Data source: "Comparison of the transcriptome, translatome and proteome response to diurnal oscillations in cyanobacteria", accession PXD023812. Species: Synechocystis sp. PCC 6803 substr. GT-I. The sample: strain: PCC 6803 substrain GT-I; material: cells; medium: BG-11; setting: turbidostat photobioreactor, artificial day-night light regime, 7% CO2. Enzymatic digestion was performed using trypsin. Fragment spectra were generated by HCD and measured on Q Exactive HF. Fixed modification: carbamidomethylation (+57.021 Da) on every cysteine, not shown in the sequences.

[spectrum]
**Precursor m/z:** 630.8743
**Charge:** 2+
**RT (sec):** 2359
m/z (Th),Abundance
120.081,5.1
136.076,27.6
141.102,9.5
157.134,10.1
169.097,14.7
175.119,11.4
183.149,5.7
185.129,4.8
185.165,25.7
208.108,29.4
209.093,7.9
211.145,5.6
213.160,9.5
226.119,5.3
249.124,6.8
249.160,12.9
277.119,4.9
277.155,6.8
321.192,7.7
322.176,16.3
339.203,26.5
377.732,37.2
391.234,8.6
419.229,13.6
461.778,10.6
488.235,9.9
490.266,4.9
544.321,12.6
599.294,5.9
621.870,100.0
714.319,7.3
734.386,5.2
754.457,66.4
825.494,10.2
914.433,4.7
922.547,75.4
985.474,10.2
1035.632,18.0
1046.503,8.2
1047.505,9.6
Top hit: QPIPAPLAAQVR, confident
Mods: none
Calculated mass: 1259.7350 Da
Mass error: -0.8 ppm
Intensity explained: 75%
Bond coverage: 6 of 11
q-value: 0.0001
Protein: PilJ protein (pilJ, P73173)
Order taken from the database: Q1-P2, P6-L7, A8-V11
Labelled peaks:
141.102 → internal-PA-28
157.134 → internal-LA-28
169.097 → internal-PA
175.119 → y1
183.149 → internal-PI-28
185.129 → internal-LA
208.108 → b2-18
209.093 → b2-17
211.145 → internal-PI
226.119 → b2
321.192 → b3-18
322.176 → b3-17
339.203 → b3
377.732 → y7^2+
419.229 → b4-17
461.778 → y9^2+
490.266 → b5-17
544.321 → y5
621.870 → prec-18^2+
754.457 → y7
825.494 → y8
922.547 → y9
1035.632 → y10